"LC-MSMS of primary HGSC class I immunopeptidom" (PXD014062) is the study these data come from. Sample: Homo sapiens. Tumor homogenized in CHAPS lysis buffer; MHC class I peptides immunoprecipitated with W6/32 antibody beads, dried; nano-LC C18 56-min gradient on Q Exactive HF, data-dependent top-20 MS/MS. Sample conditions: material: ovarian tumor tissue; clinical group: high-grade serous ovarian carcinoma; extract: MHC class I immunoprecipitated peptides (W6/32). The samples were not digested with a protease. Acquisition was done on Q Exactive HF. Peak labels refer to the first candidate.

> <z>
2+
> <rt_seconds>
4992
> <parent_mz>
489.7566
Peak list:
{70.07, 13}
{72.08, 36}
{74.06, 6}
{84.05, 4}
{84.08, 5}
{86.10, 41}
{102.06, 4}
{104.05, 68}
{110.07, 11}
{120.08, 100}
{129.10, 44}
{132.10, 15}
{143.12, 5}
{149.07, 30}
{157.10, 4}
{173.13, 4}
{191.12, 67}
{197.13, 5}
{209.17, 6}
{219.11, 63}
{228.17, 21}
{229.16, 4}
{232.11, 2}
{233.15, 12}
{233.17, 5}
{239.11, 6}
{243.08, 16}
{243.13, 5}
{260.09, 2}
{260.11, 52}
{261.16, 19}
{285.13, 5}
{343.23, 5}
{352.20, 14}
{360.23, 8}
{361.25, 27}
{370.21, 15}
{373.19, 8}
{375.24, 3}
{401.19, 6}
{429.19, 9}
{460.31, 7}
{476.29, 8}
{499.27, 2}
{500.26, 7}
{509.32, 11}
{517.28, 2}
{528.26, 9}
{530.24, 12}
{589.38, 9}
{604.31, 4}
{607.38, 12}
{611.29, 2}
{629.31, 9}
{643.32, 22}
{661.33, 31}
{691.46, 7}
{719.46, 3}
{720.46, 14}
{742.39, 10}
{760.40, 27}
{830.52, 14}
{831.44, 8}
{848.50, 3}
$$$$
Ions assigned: Imm-V (72.08), Imm-T (74.06), Imm-L/I (86.10), Imm-H (110.07), Imm-F (120.08), int VG-CO (129.10), y1 (132.10), int VG (157.10), a2 (191.12), b2 (219.11), y2 (233.15), int HT (239.11), int FH (285.13), y3-H2O (352.20), y3 (370.21), int GSFH (429.19), y4-H2O (499.27), y4 (517.28), y5 (604.31), y6-H2O (643.32), y6 (661.33), y7-H2O (742.39), y7 (760.40), y8 (831.44)
Rank 1: FAVGSFHTL
Estimated probability: 0.99
Elemental formula: C47H67N11O12
Calculated mass: 977.4971 Da
Mass error: +1.6 ppm
Intensity explained: 55%
Backbone bonds with an ion: 8 of 8
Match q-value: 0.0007
Taxon: Homo sapiens
Precursor neutral mass: 977.499 Da
Stretches of unproven order: none
Another precursor seems to contribute: MQIFVKTL/2 at m/z 490.29, with b2 (260.11), y3 (361.25), b3 (373.19), y4 (460.31), y5 (607.38), y6 (720.46)